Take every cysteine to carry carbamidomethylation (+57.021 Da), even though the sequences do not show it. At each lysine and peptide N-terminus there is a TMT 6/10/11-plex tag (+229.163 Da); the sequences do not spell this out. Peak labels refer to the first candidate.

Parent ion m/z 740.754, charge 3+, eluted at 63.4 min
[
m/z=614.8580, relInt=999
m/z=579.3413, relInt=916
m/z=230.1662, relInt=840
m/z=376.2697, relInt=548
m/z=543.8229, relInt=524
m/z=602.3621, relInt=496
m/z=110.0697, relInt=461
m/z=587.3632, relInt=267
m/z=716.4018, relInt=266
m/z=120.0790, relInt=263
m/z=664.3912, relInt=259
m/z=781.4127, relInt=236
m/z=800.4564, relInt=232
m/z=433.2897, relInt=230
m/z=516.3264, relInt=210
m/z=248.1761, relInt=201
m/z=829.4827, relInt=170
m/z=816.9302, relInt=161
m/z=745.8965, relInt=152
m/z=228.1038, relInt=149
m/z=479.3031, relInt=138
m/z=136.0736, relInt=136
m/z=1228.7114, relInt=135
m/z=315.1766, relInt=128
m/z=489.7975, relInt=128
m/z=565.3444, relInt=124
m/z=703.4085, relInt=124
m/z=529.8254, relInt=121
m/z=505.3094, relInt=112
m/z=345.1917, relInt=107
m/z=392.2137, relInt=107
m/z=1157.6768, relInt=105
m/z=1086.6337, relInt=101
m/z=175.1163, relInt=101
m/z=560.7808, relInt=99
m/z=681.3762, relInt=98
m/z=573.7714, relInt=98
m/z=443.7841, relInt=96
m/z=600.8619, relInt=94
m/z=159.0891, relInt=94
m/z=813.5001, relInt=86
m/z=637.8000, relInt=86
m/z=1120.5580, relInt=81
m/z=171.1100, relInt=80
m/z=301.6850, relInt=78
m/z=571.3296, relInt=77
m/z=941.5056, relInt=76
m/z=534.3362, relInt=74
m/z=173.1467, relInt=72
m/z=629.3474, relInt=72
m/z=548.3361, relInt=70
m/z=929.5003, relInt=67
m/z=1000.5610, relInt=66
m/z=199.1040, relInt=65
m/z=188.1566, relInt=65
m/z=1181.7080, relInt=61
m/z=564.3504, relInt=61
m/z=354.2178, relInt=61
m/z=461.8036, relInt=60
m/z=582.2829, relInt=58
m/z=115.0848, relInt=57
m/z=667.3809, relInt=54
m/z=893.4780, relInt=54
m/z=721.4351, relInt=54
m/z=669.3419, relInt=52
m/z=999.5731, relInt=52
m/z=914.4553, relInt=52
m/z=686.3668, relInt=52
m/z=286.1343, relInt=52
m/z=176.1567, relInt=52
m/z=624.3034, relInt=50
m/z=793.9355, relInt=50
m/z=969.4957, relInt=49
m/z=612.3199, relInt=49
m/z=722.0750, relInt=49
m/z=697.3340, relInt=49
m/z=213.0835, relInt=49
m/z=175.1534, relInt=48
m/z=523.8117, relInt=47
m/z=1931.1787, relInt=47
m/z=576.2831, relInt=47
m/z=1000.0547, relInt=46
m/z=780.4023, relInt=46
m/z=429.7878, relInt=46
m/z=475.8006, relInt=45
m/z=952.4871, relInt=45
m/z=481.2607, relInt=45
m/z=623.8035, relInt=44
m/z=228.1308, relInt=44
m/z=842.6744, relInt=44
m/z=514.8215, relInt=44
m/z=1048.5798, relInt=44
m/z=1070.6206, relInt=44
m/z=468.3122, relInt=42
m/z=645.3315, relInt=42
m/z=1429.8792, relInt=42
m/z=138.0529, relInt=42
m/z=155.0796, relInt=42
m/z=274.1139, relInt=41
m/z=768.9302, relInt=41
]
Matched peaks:
mz,ion
376.2697,y1 +K
433.2897,y2 +G
780.4023,y5 +EAM[Oxidation]
893.4780,y6 +I
443.7841,b4++
479.3031,b5++ +A
1086.6337,b6 +E
543.8229,b6++
1157.6768,b7 +A
579.3413,b7++
1228.7114,b8 +A
614.8580,b8++
664.3912,b9++ +V
516.3264,y3-CH4SO
587.3632,y4-CH4SO
716.4018,y5-CH4SO
829.4827,y6-CH4SO
1070.6206,y9-CH4SO
230.1662,whole tag
Best hit: KIGEAEAAVIEAM[Oxidation]GK - good, 90%
Molecular formula: C89[13C]12H173N20[15N]3O29S; From protein: Flotillin-2 (Flot2, Q60634); Protein positions: 321-335; Neutral mass: 2219.240 Da

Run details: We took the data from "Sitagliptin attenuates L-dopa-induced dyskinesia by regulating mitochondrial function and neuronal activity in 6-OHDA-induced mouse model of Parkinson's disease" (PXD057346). Sample organism: Mus musculus. Conditions of this sample: run type: fraction series; material: striatum; mixed conditions: vehicle + L-dopa and sitagliptin + L-dopa; fraction: fraction 07. Protease used: trypsin. Instrument used: Orbitrap Exploris 240. Fragmentation used: HCD.